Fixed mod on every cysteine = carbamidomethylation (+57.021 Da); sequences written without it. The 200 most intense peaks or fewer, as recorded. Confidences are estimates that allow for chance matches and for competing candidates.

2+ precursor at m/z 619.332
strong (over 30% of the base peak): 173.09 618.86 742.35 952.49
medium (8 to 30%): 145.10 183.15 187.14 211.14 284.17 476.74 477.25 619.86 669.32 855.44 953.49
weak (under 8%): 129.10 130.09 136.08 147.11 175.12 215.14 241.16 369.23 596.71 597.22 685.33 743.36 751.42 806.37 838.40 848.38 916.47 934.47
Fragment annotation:
mz,ion
952.49,y_9
173.09,b_2
742.35,y_7
476.74,y_9++
183.15,int(LP-CO)
953.49,y_9 13C
145.10,a_2
855.44,y_8
211.14,int(LP)
284.17,y_2
477.25,y_9++ 13C
129.10,y_1-H2O
934.47,y_9-H2O
147.11,y_1
838.40,y_8-NH3
685.33,y_6
130.09,y_1-NH3
Candidate peptides: {"TALPLGSAQDHK": "99%"}
Theoretical neutral mass: 1236.6463 Da
Cleavages seen: 7 of 11
Protein's organism: Brucella abortus
Neutral mass: 1236.649 Da
Order not shown by the fragments: T1-A2, S7-D10

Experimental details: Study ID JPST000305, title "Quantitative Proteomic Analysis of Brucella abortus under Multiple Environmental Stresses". The origin of the sample is Brucella abortus. Experimental condition: strain: 104-M; material: cells. Protease: trypsin. Measurements were performed with Q Exactive as the instrument.